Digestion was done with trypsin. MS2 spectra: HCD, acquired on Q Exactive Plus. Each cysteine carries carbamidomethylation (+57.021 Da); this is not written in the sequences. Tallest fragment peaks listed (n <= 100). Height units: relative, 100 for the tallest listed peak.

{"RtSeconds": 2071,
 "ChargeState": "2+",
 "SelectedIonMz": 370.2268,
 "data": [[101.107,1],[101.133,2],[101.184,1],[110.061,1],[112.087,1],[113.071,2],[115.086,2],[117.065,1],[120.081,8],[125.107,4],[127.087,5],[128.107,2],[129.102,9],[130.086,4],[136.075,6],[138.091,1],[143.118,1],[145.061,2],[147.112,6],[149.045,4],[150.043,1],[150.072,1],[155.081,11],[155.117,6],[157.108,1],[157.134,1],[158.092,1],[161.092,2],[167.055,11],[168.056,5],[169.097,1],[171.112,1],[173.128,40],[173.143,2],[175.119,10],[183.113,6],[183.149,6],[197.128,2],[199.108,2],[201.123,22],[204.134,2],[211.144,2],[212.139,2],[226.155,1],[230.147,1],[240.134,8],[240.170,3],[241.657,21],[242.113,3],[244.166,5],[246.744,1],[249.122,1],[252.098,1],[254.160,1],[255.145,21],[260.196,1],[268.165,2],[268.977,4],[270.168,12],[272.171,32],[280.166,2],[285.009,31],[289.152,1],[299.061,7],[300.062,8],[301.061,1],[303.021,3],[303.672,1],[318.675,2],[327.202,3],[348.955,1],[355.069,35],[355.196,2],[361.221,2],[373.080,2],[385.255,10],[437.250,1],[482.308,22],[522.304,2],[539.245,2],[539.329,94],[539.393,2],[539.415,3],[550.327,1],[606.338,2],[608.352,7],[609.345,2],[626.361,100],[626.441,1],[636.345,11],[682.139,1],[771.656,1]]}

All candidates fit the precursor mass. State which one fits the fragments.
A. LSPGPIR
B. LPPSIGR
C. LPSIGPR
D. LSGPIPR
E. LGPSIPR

D: LSGPIPR. Looking at matched b and y ions, we get 7 for A, 3 for B, 4 for C, 10 for D and 7 for E.

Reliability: very likely, 90%
Close rivals: LSGPLPR (long shot, 5%)
Labelled peaks for the first candidate:
m/z 626.361: y6+
m/z 539.329: y5+
m/z 173.128: a2+
m/z 272.171: y2+
m/z 201.123: b2+
m/z 482.308: y4+
m/z 241.657: y4++
m/z 255.145: y2-NH3+
m/z 270.168: y5++
m/z 155.081: int(GP)
m/z 385.255: y3+
m/z 175.119: y1+
m/z 240.134: b3-H2O+
m/z 608.352: y6-H2O+
m/z 183.113: b2-H2O+
m/z 183.149: int(PI-CO)
m/z 127.087: int(GP-CO)
m/z 327.202: a4+
m/z 242.113: int(SGP)
m/z 522.304: y5-NH3+
m/z 211.144: int(PI)
m/z 145.061: int(SG)
m/z 268.165: int(GPI)
m/z 355.196: b4+
m/z 361.221: prec-H2O++
m/z 112.087: immonium R-NH3
m/z 158.092: y1-NH3+
m/z 230.147: a3+
m/z 254.160: y2-H2O+
m/z 157.108: y1-H2O+
m/z 117.065: int(SG-CO)